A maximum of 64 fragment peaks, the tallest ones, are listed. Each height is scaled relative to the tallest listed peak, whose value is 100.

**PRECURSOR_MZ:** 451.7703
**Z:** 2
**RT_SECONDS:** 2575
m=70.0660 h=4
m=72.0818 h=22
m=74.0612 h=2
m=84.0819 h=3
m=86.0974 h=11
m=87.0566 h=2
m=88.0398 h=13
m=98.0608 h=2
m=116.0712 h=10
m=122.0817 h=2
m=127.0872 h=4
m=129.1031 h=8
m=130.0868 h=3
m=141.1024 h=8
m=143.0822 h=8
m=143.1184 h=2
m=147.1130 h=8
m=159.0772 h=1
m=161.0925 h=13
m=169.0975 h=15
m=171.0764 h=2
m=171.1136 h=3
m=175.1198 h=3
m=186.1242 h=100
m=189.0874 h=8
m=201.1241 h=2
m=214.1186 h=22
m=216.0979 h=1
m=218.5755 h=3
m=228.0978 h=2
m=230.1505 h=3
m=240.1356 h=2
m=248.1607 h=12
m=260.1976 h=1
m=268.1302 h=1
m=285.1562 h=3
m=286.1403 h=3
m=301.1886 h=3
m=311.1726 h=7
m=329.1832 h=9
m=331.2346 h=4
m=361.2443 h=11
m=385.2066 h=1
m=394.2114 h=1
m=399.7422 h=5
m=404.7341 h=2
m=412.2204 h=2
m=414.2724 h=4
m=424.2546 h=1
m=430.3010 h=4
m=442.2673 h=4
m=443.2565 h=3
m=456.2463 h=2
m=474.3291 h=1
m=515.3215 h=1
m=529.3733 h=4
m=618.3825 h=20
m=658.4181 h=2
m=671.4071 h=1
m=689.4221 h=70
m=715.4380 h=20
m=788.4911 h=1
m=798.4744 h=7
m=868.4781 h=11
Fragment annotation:
| m/z | ion |
|---|---|
| 147.1130 | y_1 +K |
| 248.1607 | y_2 +T |
| 361.2443 | y_3 +I |
| 474.3291 | y_4 +I |
| 618.3825 | y_6 +GS |
| 689.4221 | y_7 +A |
| 788.4911 | y_8 +V |
| 214.1186 | b_2 +NV |
| 285.1562 | b_3 +A |
| 129.1031 | y_1-H2O |
| 130.0868 | y_1-NH3 |
| 230.1505 | y_2-H2O |
| 671.4071 | y_7-H2O |
| 268.1302 | b_3-NH3 |
| 87.0566 | a_1 |
| 186.1242 | a_2 |
| 443.2565 | precursor-NH3²⁺ |
| 143.1184 | internal-VA-CO |
| 171.1136 | internal-VA |
| 201.1241 | internal-SI |
| 216.0979 | internal-AGS |
| 329.1832 | internal-AGSI |
| 72.0818 | Imm-V |
| 74.0612 | Imm-T |
| 84.0819 | Imm-K-NH3 |
| 86.0974 | Imm-L/I |
Candidate sequences:
  NVAGSIITK | 99%
Modifications: none; Molecular formula: C39H71N11O13; Calculated monoisotopic mass: 901.5233 Da; Precursor mass error: +3.1 ppm; Bonds covered: 7 of 8; Species: Homo sapiens; Measured neutral mass: 901.526 Da; Order not shown by the fragments: G4-S5

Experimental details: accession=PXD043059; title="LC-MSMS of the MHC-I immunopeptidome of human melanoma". Taxon: Homo sapiens. Conditions of this sample: extract: MHC class I immunoprecipitated peptides. The peptides were measured without protease digestion. The mass spectrometer was orbitrap.